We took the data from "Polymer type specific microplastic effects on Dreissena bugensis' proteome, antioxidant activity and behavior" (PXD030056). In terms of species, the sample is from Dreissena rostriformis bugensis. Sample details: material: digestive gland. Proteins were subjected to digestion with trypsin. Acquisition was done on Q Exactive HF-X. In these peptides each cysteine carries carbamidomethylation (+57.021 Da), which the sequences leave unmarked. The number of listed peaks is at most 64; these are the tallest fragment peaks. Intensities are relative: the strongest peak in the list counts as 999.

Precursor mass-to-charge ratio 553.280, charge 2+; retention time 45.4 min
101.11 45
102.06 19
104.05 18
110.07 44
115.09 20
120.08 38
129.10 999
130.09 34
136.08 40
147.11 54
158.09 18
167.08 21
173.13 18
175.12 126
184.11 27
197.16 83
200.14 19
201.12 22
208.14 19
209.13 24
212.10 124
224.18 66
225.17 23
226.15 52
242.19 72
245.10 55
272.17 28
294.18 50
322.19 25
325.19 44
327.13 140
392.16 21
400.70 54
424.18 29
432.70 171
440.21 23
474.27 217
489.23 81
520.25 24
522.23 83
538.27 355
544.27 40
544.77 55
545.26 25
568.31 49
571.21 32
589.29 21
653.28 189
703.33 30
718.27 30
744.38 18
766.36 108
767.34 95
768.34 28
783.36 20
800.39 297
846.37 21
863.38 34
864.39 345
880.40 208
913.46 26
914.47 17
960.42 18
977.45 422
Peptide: KPNIMSMER [99%]
Modified residues: none
Formula: C45H80N14O14S2
Calculated monoisotopic mass: 1104.5420 Da
Matched intensity: 29%
Observed mass: 1104.545 Da
Order not fixed by the main ion series: S6-E8
Annotation: y8 = 977.45, y7 = 880.40, y5 = 653.28, y1 = 175.12, y6 = 766.36, y4 = 522.23, y8^2+ = 489.23, precursor-NH3^2+ = 544.77, b2 = 226.15, a1 = 101.11, internal-PNI = 325.19, precursor-H2O^2+ = 544.27, y7-NH3 = 863.38, b3-H2O = 322.19, b2-NH3 = 209.13, b2-H2O = 208.14, imm E = 102.06, y1-NH3 = 158.09, imm M = 104.05